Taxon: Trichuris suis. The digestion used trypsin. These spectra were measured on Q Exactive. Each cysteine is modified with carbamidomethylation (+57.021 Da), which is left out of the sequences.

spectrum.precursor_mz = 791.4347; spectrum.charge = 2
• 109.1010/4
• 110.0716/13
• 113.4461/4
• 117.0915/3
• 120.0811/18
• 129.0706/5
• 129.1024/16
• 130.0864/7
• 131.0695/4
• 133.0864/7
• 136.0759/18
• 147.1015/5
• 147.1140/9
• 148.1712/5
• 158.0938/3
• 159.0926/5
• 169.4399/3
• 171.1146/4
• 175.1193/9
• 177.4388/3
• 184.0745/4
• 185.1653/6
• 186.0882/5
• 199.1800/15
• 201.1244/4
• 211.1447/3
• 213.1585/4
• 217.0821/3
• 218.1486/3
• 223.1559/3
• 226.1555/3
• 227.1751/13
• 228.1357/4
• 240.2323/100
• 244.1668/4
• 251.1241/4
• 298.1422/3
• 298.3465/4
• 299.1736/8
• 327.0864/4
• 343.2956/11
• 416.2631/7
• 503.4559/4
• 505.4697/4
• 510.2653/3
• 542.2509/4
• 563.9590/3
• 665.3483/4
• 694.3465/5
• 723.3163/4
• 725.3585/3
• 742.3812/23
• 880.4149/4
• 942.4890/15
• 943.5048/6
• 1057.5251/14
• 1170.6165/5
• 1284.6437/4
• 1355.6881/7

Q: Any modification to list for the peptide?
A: No, nothing to report.

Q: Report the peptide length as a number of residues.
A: Number of residues: 14.

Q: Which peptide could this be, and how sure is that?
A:
1. IIANLDSLPNDLQR, 99%

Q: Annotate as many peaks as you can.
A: y1-NH3 = 158.0938, y1 = 175.1193, a2 = 199.1800, b2 = 227.1751, int IAN = 299.1736, y3 = 416.2631, y6-NH3 = 725.3585, y6 = 742.3812, y8 = 942.4890, y9 = 1057.5251, y10 = 1170.6165, y11 = 1284.6437, y12 = 1355.6881

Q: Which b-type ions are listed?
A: b2.

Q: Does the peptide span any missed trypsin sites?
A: There are none.

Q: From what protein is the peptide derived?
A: Malic enzyme (M514_03287, A0A085NL52), residues 85 to 98; the same sequence is also encoded elsewhere (other genes: 1).

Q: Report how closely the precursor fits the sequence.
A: Computed m/z 791.4334, giving +1.7 ppm error.